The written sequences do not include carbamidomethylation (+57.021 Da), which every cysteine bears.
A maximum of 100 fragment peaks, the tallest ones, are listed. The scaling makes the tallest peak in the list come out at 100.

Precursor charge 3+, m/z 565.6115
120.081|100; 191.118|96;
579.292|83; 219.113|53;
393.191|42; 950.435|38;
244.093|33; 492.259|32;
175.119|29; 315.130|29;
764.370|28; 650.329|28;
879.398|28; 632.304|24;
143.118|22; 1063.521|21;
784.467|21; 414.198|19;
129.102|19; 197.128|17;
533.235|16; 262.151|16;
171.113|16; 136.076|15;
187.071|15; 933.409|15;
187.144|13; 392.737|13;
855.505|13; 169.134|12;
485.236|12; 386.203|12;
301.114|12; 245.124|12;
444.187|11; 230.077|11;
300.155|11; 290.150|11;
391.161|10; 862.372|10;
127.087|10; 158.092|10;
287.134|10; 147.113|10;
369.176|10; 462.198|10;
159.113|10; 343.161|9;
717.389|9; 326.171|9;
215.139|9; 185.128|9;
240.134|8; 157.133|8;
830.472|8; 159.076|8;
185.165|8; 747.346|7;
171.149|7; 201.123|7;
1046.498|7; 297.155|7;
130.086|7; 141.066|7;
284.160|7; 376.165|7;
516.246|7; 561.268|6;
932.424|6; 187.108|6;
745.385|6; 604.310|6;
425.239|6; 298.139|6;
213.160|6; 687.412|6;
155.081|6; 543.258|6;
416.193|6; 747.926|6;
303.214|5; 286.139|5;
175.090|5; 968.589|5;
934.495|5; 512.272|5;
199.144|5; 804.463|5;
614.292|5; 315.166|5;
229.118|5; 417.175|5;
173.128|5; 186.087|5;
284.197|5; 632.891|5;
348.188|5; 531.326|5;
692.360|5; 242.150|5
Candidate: AFAGDAVIADNASVMSR
Confidence in the match: secure
Modifications: none
Intensity explained: 73%
Order not fixed by the main ion series: A1-F2, G4-D5
Ions assigned:
mz,ion
120.081,imm F
191.118,a2
579.292,y5
219.113,b2
393.191,y3
950.435,y9
244.093,int AGD
492.259,y4
175.119,y1
315.130,int AGDA
764.370,y7
650.329,y6
879.398,y8
632.304,b7
143.118,int AV-CO
1063.521,y10
414.198,int IADN
533.235,b6
262.151,y2
171.113,int AV
187.071,int DA
933.409,y9-NH3
301.114,int ADN
245.124,y2-NH3
444.187,b5-H2O
230.077,int DN
300.155,int IAD
290.150,b3
391.161,int FAGD
862.372,y8-NH3
158.092,y1-NH3
462.198,b5
159.113,int SV-CO
343.161,int GDAV
717.389,a8
185.128,int IA
157.133,int IA-CO
159.076,int AS
185.165,int VI-CO
747.346,y7-NH3
1046.498,y10-NH3
141.066,int AS-H2O
376.165,y3-NH3
932.424,y9-H2O
187.108,int SV
745.385,b8
604.310,a7
213.160,int VI
286.139,int DAV
614.292,b7-H2O
186.087,int NA
284.197,int AVI
Probable co-eluting peptide: LTSPVEVIAPGVIDRK, 3+, precursor 565.33. Ions: y1 147.113, b2 215.139, y2 303.214, y4 531.326, y6 687.412, y7 784.467, y8 855.505, y9 968.589

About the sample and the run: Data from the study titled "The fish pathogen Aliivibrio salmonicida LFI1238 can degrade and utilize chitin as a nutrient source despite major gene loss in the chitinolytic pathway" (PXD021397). Sample source (organism): Aliivibrio salmonicida LFI1238. Conditions of this sample: strain: LFI1238; medium: minimal medium with 1% beta-chitin as sole carbon source; time: mid-exponential phase. Enzymatic digestion was performed using trypsin. Mass spectrometer Q Exactive, fragmentation HCD.